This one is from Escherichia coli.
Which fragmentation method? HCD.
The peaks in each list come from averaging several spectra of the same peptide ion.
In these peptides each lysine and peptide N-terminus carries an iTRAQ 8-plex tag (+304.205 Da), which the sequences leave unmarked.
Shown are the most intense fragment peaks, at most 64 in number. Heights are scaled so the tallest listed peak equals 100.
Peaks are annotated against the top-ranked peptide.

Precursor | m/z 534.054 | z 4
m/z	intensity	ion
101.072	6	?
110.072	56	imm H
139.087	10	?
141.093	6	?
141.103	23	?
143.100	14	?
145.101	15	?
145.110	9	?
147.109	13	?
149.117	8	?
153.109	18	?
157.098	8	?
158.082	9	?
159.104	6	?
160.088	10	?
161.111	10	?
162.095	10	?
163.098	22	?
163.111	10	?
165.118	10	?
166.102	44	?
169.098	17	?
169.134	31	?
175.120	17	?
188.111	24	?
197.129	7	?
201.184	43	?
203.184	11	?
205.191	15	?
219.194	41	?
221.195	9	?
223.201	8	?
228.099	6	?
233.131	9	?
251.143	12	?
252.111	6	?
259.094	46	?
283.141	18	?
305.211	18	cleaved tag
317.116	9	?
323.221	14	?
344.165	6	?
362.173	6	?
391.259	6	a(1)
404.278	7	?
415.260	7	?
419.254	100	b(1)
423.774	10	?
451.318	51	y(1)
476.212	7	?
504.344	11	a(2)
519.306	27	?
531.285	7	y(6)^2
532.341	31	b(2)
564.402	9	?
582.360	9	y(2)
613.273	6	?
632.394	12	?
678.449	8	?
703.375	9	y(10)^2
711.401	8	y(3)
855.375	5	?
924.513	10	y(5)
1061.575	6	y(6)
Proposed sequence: NIPVGSTVHNVEMK
Confidence in the match: near certain
Modifications: only the fixed ones; Formula: C79[13C]14H157N25[15N]2O27S; Monoisotopic mass: 2132.1873 Da; Explained intensity: 31%; Bonds covered: 8 of 13; Protein match: Large ribosomal subunit protein uL2 (rplB, P60422); Location: 134-147; Species: Escherichia coli